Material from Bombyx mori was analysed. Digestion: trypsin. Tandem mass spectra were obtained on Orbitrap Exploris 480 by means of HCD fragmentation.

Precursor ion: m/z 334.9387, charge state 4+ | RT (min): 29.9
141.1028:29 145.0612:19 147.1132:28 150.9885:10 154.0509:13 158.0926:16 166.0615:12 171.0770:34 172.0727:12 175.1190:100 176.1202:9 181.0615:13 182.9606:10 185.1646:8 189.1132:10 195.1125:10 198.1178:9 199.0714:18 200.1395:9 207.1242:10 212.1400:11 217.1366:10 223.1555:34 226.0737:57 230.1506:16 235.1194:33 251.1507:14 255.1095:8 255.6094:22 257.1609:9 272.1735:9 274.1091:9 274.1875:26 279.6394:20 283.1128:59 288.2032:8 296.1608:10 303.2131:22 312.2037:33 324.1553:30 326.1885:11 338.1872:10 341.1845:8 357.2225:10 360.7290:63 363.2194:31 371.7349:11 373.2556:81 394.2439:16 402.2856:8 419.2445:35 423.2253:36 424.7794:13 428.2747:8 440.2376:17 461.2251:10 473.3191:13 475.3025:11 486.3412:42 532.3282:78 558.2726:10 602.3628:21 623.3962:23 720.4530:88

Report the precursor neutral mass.
Result 1335.726 Da; calc: (m/z − 1.00728) × 4.

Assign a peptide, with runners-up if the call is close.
{"ESGNTKPHIVVR": 0.99}

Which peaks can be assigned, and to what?
SG internal	145.0612
y1-NH3	158.0926
GN internal	172.0727
y1	175.1190
y1 iso1	176.1202
b2-H2O	199.0714
PH-CO internal	207.1242
TK-H2O internal	212.1400
HI-CO internal	223.1555
TK internal	230.1506
PH internal	235.1194
HI internal	251.1507
y2-NH3	257.1609
y2	274.1875
y5 2+	312.2037
y6 2+	360.7290
y3	373.2556
y7 2+	424.7794
y8 2+	475.3025
y4	486.3412
y9 2+	532.3282
y5	623.3962
y6	720.4530